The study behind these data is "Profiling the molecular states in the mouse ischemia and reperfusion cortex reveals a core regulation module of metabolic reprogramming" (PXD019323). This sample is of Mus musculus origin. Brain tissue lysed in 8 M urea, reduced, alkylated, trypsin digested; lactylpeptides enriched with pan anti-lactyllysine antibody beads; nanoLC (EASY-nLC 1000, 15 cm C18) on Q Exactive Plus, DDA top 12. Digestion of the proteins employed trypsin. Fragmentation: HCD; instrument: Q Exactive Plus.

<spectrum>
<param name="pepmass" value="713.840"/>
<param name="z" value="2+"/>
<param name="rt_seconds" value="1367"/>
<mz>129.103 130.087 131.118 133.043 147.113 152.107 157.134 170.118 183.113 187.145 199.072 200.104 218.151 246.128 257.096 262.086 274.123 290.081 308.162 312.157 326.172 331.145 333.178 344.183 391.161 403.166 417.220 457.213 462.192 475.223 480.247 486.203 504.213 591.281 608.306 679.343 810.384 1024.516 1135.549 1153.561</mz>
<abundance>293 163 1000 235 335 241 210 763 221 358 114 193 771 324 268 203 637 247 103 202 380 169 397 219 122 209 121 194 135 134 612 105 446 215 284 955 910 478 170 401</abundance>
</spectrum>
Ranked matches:
  LC(+57.02)EK(+86.04)MAQFDAK (0.90)
Elemental formula: C61H99N15O20S2
Monoisotopic mass: 1425.6632 Da
Backbone bonds with an ion: 9 of 10
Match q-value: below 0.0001
Protein: Elongation factor 1-gamma (Eef1g, Q9D8N0)
Order taken from the database: L1-C2
Fragment matches:
147.113	y1
218.151	y2
333.178	y3
480.247	y4
608.306	y5
679.343	y6
810.384	y7
1024.516	y8
1153.561	y9
274.123	b2
403.166	b3
129.103	y1-H2O
130.087	y1-NH3
591.281	y5-NH3
1135.549	y9-H2O
246.128	a2
200.104	internal AQ
262.086	internal C(+57.02)E-CO
290.081	internal C(+57.02)E
326.172	internal EK(+86.04)-H2O
331.145	internal MAQ
344.183	internal EK(+86.04)
391.161	internal QFD
417.220	internal K(+86.04)MA
457.213	internal EK(+86.04)M-H2O
475.223	internal EK(+86.04)M
486.203	internal C(+57.02)EK(+86.04)-H2O
504.213	internal C(+57.02)EK(+86.04)
133.043	imm. C(cam)